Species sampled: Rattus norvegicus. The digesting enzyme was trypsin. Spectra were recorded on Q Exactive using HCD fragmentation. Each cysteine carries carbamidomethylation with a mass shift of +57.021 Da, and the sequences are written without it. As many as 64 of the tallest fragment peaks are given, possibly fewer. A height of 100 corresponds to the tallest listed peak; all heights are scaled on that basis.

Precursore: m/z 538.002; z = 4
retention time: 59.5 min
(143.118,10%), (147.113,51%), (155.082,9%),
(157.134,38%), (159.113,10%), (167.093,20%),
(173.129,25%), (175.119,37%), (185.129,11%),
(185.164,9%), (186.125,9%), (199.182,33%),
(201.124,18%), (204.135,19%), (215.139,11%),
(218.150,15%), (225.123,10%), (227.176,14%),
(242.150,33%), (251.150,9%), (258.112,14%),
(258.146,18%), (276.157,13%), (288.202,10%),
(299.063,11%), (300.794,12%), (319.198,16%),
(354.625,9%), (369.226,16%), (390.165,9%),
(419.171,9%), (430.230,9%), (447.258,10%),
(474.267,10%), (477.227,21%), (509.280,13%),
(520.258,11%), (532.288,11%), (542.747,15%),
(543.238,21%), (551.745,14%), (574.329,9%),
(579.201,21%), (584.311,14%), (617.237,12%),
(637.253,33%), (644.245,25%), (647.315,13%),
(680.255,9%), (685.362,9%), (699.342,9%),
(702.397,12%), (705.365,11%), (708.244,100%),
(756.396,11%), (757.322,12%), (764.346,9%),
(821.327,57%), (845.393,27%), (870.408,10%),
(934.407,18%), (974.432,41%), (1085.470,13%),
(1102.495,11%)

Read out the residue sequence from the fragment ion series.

The precursor m/z of 538.002 at charge 4+ translates to a neutral mass of 2147.979 Da.

The y-ion series, read from the C-terminus, with a start of 19.018 (water plus a proton):
y1 147.113: +128.095 = K
y2 218.150: +71.037 = A
y3 319.198: +101.048 = T
y4 447.258: +128.060 = Q
y5 584.311: +137.053 = H
y6 685.362: +101.051 = T
y7 845.393: +160.031 = C(+57.02)
y8 974.432: +129.039 = E
y9 1102.495: +128.063 = Q
Last y ion to whole peptide (MH+): 1046.49 = an open gap

b series, reading in from the N-terminus, initial value a proton (1.007):
b(n) 419.171: +418.164 = an open gap
b(n) 579.201: +160.030 = C(+57.02)
b(n) 708.244: +129.043 = E
b(n) 821.327: +113.083 = L/I
b(n) 934.407: +113.080 = L/I

Joining the ladders at b 934.407 and y 1102.495: 113.09 = L/I

Putting the steps together: (418.164 Da)CELLLQECTHQTAK. This is not a full sequence. Each L may be isoleucine.

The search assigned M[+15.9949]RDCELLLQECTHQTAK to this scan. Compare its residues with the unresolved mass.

The gap of 418.164 is M[+15.9949]RD, calculated 418.163.
The whole peptide comes to 2147.976 Da, against 2147.979 measured.

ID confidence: firm, 99%
Peaks accounted for: y1 (147.113); int. LL-CO (199.182); y2-NH3 (201.124); y2 (218.150); int. LL (227.176); int. LQ (242.150); y3 (319.198); b5^2 (354.625); b3 (419.171); y4-NH3 (430.230); y4 (447.258); y9-H2O^2 (542.747); y9-NH3^2 (543.238); y9^2 (551.745); b4 (579.201); y5 (584.311); b5-CH4SO (644.245); y6 (685.362); b5 (708.244); b6 (821.327); y7 (845.393); b7-CH4SO (870.408); b7 (934.407); y8 (974.432); y9-NH3 (1085.470); y9 (1102.495)
Likely also present: ARPATDSFDDYPPR/3 at m/z 536.59, with y1 (175.119); y3 (369.226); y4 (532.288); y5 (647.315); b7 (699.342)